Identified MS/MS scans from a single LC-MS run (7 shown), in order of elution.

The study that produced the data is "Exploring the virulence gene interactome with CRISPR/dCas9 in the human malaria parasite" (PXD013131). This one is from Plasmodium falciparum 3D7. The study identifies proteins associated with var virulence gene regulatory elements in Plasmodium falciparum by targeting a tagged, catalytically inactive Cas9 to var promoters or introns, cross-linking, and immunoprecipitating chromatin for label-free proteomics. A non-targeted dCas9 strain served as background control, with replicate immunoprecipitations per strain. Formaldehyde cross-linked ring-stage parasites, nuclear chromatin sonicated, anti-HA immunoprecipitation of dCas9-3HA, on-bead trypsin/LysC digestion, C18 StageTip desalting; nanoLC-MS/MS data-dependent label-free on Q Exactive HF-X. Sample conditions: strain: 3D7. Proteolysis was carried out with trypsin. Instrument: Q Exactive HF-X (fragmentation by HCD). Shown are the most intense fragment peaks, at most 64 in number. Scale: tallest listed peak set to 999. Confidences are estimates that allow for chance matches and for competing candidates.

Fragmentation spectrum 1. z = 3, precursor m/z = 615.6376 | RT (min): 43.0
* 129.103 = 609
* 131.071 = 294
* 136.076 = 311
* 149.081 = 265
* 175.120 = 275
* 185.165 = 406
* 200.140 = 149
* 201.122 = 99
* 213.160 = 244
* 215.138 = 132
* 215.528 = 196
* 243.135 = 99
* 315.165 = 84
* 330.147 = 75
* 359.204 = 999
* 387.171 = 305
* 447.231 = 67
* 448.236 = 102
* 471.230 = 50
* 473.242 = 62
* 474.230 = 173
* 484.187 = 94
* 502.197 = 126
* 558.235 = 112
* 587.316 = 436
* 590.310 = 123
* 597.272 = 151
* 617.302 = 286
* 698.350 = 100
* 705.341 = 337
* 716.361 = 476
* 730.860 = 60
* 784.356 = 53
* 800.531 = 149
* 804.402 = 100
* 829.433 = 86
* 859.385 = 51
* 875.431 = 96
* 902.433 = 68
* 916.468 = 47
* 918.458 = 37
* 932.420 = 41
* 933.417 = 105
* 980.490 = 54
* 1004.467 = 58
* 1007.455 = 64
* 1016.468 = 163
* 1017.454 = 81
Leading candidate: TNKESLDGGNLELDPSR
Chance of being right: 99%
Marked peaks:
- y1+, 175.120
- y3+, 359.204
- b4+, 473.242
- y4+, 474.230
- y5+, 587.316
- y6-H2O+, 698.350
- y6+, 716.361
- b9+, 902.433
- b10+, 1016.468

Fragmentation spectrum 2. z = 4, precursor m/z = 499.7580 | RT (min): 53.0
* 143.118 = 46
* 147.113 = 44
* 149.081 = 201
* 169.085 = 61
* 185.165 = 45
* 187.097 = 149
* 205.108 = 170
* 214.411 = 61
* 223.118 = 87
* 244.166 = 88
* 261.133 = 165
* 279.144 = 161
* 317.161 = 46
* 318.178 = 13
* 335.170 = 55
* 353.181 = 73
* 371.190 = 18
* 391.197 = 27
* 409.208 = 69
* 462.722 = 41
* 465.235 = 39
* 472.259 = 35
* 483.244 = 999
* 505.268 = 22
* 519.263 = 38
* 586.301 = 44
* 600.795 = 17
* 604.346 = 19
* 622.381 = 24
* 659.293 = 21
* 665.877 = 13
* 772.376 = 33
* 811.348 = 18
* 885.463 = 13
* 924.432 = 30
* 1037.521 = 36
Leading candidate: SSNTHHFLIYPINPMPK
Chance of being right: 90%
Marked peaks:
- y1+, 147.113
- y2+, 244.166
- b8++, 462.722
- y4+, 472.259
- b9++, 519.263
- y5+, 586.301
- b10++, 600.795
- b7+, 811.348
- b8+, 924.432
- b9+, 1037.521

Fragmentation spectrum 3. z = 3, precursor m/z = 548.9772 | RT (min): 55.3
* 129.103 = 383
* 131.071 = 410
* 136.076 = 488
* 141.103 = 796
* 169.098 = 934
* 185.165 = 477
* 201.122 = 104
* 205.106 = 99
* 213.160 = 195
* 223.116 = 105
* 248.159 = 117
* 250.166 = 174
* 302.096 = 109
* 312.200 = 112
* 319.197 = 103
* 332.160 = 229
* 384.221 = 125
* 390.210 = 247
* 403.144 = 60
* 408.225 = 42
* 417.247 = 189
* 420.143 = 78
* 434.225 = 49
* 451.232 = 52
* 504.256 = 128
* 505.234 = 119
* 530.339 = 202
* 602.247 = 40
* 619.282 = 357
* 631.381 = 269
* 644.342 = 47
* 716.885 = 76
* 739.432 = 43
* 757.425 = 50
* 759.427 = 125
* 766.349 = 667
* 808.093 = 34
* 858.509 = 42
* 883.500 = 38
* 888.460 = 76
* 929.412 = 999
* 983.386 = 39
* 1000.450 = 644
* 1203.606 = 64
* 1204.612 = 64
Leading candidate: LVTKDSIEQTILER
Chance of being right: 90%
Marked peaks:
- a2+, 185.165
- b2+, 213.160
- y3+, 417.247
- y4+, 530.339
- y5+, 631.381
- y12++, 716.885
- b7-H2O+, 739.432
- y13-H2O++, 757.425
- y6+, 759.427
- y10+, 1203.606
- y10+ M+1, 1204.612

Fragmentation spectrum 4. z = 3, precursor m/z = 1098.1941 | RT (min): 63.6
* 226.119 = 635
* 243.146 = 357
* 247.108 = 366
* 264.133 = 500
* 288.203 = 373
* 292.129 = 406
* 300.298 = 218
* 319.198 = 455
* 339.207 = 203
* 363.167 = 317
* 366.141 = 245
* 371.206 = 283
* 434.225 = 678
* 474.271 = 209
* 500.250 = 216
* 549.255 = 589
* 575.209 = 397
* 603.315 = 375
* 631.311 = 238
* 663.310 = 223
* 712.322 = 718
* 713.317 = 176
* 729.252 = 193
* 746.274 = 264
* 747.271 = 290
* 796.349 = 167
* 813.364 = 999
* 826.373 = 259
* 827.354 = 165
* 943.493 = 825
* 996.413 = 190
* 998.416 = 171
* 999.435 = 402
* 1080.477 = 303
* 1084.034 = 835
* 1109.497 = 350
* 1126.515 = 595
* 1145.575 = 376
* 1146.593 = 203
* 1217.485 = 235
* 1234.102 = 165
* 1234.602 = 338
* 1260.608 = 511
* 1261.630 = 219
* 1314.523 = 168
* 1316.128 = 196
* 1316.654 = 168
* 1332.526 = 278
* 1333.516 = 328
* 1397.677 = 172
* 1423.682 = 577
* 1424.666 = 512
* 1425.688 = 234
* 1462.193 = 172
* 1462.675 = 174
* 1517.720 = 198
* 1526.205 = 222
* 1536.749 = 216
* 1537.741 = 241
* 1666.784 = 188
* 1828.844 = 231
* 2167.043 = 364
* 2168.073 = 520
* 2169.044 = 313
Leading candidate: NKQEYYSNVPQIYEIYDTTPKDEGELR
Chance of being right: 99%
Marked peaks:
- b2-NH3+, 226.119
- b2+, 243.146
- y2+, 288.203
- b3+, 371.206
- y4+, 474.271
- b4+, 500.250
- y5+, 603.315
- int(PQIYE), 631.311
- b5+, 663.310
- b6+, 826.373
- y8+, 943.493
- y18++, 1084.034
- b9-NH3+, 1109.497
- b9+, 1126.515
- y10+, 1145.575
- y21++, 1234.102
- y21++ M+1, 1234.602
- y11+, 1260.608
- y12+, 1423.682
- y13+, 1536.749
- y13+ M+1, 1537.741
- y15+, 1828.844
- y18+, 2167.043

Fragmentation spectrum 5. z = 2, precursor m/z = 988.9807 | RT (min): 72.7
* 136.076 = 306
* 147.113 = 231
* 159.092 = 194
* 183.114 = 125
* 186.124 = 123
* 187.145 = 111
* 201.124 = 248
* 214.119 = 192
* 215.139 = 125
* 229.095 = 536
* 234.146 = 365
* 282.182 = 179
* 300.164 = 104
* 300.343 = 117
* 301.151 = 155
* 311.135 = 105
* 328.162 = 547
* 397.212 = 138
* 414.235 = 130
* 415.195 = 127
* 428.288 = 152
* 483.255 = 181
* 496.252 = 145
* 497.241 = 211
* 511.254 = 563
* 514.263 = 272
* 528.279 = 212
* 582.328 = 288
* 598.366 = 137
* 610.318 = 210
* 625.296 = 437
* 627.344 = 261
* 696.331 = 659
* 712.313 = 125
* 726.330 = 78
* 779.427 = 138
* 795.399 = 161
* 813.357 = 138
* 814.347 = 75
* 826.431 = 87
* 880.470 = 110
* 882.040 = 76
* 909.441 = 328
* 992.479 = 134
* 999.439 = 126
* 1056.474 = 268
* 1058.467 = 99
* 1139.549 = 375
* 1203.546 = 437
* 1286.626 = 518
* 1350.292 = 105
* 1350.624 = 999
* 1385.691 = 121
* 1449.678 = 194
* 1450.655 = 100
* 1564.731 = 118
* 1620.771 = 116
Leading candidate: ISVNNVFFM(ox)NVANNYSK
Chance of being right: 99%
Marked peaks:
- imm. Y, 136.076
- y1+, 147.113
- b2-H2O+, 183.114
- int(VN-CO), 186.124
- b2+, 201.124
- int(VN), 214.119
- int(NN), 229.095
- y2+, 234.146
- b3-H2O+, 282.182
- int(SVN), 301.151
- int(VNN), 328.162
- y3+, 397.212
- b4+, 414.235
- int(SVNN), 415.195
- y4+, 511.254
- b5+, 528.279
- b6-NH3+, 610.318
- y5+, 625.296
- b6+, 627.344
- y6+, 696.331
- y7+, 795.399
- y8+, 909.441
- y9-CH4SO+, 992.479
- y9+, 1056.474
- y10-CH4SO+, 1139.549
- y10+, 1203.546
- y11-CH4SO+, 1286.626
- y11+, 1350.624
- y12-CH4SO+, 1385.691
- y12+, 1449.678

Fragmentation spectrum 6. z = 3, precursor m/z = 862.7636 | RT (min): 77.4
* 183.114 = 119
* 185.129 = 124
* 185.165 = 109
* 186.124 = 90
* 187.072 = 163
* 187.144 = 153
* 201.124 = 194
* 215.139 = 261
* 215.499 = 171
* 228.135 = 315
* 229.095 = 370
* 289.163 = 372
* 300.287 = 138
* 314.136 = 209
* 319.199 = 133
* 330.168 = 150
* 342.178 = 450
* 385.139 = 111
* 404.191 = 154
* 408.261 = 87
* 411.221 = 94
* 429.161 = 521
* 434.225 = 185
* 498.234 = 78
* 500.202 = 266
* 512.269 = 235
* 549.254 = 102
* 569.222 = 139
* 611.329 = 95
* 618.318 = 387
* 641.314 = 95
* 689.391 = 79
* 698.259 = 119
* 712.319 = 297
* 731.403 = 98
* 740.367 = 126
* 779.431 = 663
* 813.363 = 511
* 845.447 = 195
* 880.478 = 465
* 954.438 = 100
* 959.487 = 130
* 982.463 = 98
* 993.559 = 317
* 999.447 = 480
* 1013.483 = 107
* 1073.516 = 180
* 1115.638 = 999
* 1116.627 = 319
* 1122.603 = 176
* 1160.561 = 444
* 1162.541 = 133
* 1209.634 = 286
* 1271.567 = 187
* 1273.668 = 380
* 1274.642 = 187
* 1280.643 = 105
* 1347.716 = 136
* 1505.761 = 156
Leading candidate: NNLLDESINNSVISNNNITLDNR
Chance of being right: 99%
Marked peaks:
- b2+, 229.095
- y2+, 289.163
- int(ESI), 330.168
- b3+, 342.178
- y3+, 404.191
- y5+, 618.318
- y6+, 731.403
- y7+, 845.447
- y8+, 959.487
- b9+, 1013.483
- y9+, 1073.516
- y10+, 1160.561
- y11+, 1273.668

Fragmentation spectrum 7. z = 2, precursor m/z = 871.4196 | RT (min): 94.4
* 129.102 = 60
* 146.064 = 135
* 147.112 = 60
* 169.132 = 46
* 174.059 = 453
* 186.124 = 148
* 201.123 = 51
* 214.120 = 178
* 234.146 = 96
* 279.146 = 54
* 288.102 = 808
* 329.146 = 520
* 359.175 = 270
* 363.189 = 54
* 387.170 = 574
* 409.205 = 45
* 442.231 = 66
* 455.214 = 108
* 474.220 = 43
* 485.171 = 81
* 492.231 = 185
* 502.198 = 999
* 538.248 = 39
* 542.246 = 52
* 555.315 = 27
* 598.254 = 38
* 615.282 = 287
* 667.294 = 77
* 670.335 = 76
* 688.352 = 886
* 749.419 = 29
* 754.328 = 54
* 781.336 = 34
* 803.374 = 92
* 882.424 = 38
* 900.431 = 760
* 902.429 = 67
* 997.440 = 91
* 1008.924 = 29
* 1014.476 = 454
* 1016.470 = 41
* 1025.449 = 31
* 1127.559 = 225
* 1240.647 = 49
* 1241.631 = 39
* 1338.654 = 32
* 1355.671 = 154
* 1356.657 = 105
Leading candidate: (ac)-MNVDLLNPDPVEESK
Chance of being right: 99%
Marked peaks:
- y1-H2O+, 129.102
- a1+, 146.064
- y1+, 147.112
- b1+, 174.059
- int(NV-CO), 186.124
- int(NV), 214.120
- y2+, 234.146
- b2+, 288.102
- int(NVD), 329.146
- a3+, 359.175
- y3+, 363.189
- b3+, 387.170
- int(PDPV), 409.205
- int(NVDL), 442.231
- int(PVEE), 455.214
- y4-H2O+, 474.220
- b4-NH3+, 485.171
- y4+, 492.231
- b4+, 502.198
- int(PDPVE), 538.248
- int(PVEES), 542.246
- b5-NH3+, 598.254
- b5+, 615.282
- int(PDPVEE), 667.294
- y6-H2O+, 670.335
- y6+, 688.352
- y7+, 803.374
- y8-H2O+, 882.424
- y8+, 900.431
- y9-NH3+, 997.440
- y9+, 1014.476
- y10+, 1127.559
- y11+, 1240.647
- y12-NH3+, 1338.654
- y12+, 1355.671